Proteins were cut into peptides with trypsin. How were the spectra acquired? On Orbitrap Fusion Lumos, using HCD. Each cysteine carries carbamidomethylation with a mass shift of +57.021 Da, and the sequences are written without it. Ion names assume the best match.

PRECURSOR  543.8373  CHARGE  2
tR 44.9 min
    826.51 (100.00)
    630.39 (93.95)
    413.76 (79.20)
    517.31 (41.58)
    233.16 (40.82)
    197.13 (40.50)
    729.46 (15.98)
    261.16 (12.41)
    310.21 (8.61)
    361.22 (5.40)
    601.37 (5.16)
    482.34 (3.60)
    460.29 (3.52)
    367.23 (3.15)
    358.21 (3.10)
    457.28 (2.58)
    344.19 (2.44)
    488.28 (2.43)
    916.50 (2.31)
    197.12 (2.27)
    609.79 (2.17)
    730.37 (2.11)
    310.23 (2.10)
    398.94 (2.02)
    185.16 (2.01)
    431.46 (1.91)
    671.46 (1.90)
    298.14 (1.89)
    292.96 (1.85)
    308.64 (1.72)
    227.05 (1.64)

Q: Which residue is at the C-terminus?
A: Arginine (R)

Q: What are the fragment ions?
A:
mz,ion
361.22,y(3) +SVR
460.29,y(4) +V
517.31,y(5) +G
630.39,y(6) +L
729.46,y(7) +V
826.51,y(8) +P
413.76,y(8)^2
261.16,b(2) +FL
358.21,b(3) +P
457.28,b(4) +V
344.19,y(3)-NH3
233.16,a(2)
197.13,int(PV)
310.21,int(LPV)
367.23,int(PVLG)

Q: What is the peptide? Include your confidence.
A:
1. FLPVLGVSVR - firm, 99%

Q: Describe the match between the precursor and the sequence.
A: Since the calculated m/z is 543.8371, the error works out to +0.3 ppm.

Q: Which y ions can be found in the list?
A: y3, y4, y5, y6, y7 and y8.

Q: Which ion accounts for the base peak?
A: m/z 826.51, ion y(8), the last 8 residues (PVLGVSVR), charge 1+.

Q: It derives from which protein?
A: J domain-containing protein (CTHT_0060520, G0SF21, Chaetomium thermophilum), residues 399 to 408.